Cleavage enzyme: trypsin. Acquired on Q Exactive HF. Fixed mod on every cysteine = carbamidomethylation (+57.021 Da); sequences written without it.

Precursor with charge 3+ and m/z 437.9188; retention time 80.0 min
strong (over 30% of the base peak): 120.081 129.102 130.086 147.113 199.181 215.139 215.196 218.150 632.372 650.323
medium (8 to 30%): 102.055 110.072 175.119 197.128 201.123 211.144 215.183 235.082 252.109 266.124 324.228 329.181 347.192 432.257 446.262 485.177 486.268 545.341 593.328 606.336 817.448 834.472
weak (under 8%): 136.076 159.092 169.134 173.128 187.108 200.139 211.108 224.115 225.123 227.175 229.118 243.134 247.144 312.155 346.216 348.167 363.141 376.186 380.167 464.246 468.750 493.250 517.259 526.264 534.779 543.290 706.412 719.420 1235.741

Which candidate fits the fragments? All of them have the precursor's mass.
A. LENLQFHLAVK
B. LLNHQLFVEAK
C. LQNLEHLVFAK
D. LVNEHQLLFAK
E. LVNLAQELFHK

B, sequence LLNHQLFVEAK. Tally of matched b and y ions: 2 for A, 12 for B, 2 for C, 2 for D and 1 for E.

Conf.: 99%
Peak annotations:
147.113 y1
218.150 y2
347.192 y3
446.262 y4
593.328 y5
706.412 y6
834.472 y7
486.268 y8++
543.290 y9++
227.175 b2
606.336 b5
719.420 b6
129.102 y1-H2O
130.086 y1-NH3
200.139 y2-H2O
201.123 y2-NH3
329.181 y3-H2O
817.448 y7-NH3
534.779 y9-NH3++
199.181 a2
211.108 internal VE-H2O
224.115 internal NH-CO
229.118 internal VE
247.144 internal FV
252.109 internal NH
266.124 internal HQ
376.186 internal FVE
380.167 internal NHQ
493.250 internal LNHQ
102.055 imm E
110.072 imm H
120.081 imm F